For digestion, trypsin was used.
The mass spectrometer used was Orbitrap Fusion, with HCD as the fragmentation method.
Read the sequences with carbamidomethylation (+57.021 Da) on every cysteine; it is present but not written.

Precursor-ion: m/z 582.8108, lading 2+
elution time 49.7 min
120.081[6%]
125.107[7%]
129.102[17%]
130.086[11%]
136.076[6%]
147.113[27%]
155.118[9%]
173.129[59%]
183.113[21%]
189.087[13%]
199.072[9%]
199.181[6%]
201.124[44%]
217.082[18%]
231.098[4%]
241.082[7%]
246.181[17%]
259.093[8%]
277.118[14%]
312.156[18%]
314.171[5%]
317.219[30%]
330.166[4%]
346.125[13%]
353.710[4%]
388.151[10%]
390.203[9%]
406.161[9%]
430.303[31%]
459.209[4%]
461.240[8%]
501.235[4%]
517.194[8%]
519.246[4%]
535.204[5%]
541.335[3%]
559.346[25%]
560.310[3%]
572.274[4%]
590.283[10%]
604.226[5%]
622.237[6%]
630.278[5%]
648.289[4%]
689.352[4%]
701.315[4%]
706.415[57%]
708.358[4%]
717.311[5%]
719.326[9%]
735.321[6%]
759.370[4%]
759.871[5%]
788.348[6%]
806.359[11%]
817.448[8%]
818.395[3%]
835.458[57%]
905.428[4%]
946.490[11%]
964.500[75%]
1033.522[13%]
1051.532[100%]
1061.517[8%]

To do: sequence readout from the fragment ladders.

The precursor is at m/z 582.8108, its charge is 2+, and its neutral mass is 1163.607 Da.

Reading from the C-terminal end, the y series starts at water plus a proton (19.018):
y1 147.113: +128.095 = K
y2 246.181: +99.068 = V
y3 317.219: +71.038 = A
y4 430.303: +113.084 = L/I
y5 559.346: +129.043 = E
y6 706.415: +147.069 = F
y7 835.458: +129.043 = E
y8 964.500: +129.042 = E
y9 1051.532: +87.032 = S
End of the y ladder to MH+: 113.08 = L/I

b-ion series, N-terminus onward, starting at 1.007 (a proton):
b2 201.124: +200.117 = a gap that could be L/I + S, or T + V
b3 330.166: +129.042 = E
b4 459.209: +129.043 = E
b6 735.321: +276.112 = a gap that could be E + F

Peptide match LSEEFELAVK; calc. mass 1163.607 Da. These steps cannot tell L from I.

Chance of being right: 0.99
Peaks accounted for:
y1 147.113
y2 246.181
y3 317.219
y4 430.303
y5 559.346
y6 706.415
y6(2+) 353.710
y7 835.458
y8 964.500
y9 1051.532
b2 201.124
b3 330.166
b4 459.209
b6 735.321
y1-H2O 129.102
y1-NH3 130.086
y5-H2O 541.335
y7-H2O 817.448
y8-H2O 946.490
y9-H2O 1033.522
b2-H2O 183.113
b3-H2O 312.156
b6-H2O 717.311
a2 173.129
int SE-CO 189.087
int SE-H2O 199.072
int SE 217.082
int EE-CO 231.098
int EE-H2O 241.082
int EE 259.093
int EF 277.118
int ELA 314.171
int SEE 346.125
int EEF-H2O 388.151
int FEL 390.203
int EEF 406.161
int FELA 461.240
int EFEL 519.246
int EEFE 535.204
imm(F) 120.081